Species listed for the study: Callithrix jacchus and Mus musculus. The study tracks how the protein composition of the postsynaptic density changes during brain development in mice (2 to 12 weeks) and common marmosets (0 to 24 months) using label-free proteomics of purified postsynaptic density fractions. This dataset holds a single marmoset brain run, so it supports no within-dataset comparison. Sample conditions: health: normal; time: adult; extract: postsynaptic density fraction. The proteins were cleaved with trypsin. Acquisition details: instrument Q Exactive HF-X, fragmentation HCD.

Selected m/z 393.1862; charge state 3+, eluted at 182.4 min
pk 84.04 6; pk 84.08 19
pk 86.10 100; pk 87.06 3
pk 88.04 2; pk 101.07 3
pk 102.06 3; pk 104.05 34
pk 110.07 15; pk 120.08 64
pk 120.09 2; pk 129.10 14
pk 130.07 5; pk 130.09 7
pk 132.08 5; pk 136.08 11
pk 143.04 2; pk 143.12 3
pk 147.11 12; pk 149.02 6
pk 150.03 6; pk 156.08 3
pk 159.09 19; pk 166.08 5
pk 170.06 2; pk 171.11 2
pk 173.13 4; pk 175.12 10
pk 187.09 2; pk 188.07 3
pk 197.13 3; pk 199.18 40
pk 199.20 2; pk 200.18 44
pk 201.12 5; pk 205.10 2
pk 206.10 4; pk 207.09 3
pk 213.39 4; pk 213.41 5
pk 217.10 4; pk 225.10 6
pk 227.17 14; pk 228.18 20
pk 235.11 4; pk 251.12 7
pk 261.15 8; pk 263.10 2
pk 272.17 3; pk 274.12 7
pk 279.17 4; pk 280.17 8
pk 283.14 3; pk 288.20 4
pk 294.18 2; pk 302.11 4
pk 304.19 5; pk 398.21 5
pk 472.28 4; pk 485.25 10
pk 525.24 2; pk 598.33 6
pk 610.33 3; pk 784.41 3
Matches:
1. MFDWISHNK (0.99)
Modifications: none | Formula: C54H76N14O14S | Intensity explained: 58% | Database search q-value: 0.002 | Precursor neutral mass: 1176.537 Da
Explained peaks: 147.11 y1, 261.15 y2, 398.21 y3, 485.25 y4, 598.33 y5, 784.41 y6, 129.10 y1-H2O, 130.09 y1-NH3, 251.12 a2, 173.13 int IS-CO, 201.12 int IS, 207.09 int SH-H2O, 225.10 int SH, 235.11 int FD-CO, 263.10 int FD, 274.12 int DW-CO, 302.11 int DW, 84.08 K-NH3 immonium, 86.10 L/I immonium, 87.06 N immonium, 88.04 D immonium, 104.05 M immonium, 110.07 H immonium, 120.08 F immonium, 159.09 W immonium